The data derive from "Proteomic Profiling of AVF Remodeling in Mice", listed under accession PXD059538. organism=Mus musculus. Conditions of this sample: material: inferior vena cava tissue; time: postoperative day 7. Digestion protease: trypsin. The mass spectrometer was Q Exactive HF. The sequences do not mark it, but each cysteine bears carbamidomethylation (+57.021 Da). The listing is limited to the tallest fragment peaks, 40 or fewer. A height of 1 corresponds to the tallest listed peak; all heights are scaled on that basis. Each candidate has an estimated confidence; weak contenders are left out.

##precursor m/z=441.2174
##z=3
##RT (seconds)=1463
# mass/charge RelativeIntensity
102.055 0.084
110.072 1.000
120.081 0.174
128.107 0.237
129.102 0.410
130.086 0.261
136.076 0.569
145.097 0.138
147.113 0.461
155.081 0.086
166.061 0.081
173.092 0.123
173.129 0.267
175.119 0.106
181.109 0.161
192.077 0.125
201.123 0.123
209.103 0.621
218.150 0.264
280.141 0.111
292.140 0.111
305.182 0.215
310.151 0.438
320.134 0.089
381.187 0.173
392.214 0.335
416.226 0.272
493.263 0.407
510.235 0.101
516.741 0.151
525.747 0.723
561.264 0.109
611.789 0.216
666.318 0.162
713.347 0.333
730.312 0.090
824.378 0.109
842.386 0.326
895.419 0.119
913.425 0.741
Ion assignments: 110.072 [immonium H] | 913.425 [y9] | 525.747 [y10(2+)] | 209.103 [internal AH] | 136.076 [immonium Y] | 147.113 [y1] | 310.151 [internal TAH] | 129.102 [y1-H2O] | 493.263 [y5] | 392.214 [y4] | 713.347 [y7] | 842.386 [y8] | 173.129 [a2] | 218.150 [y2] | 130.086 [y1-NH3] | 611.789 [y12(2+)] | 305.182 [y3] | 381.187 [internal TAHA] | 666.318 [b7] | 181.109 [internal AH-CO] | 516.741 [y10-H2O(2+)] | 145.097 [internal TA-CO] | 201.123 [b2] | 173.092 [internal TA] | 895.419 [y9-H2O] | 280.141 [internal AHA] | 292.140 [internal TAH-H2O] | 561.264 [y11(2+)] | 824.378 [y8-H2O] | 155.081 [internal TA-H2O] | 102.055 [immonium E]
Leading candidate: VTAHAEGYTSSAK [secure, 99%]
Formula: C56H88N16O21
Theoretical neutral mass: 1320.6310 Da
Error: -0.5 ppm
Explained intensity: 88%
Cleavages seen: 12 of 12
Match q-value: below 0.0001
Source protein: Adipocyte enhancer-binding protein 1 (Aebp1, Q640N1)
Organism: Mus musculus
Precursor neutral mass: 1320.630 Da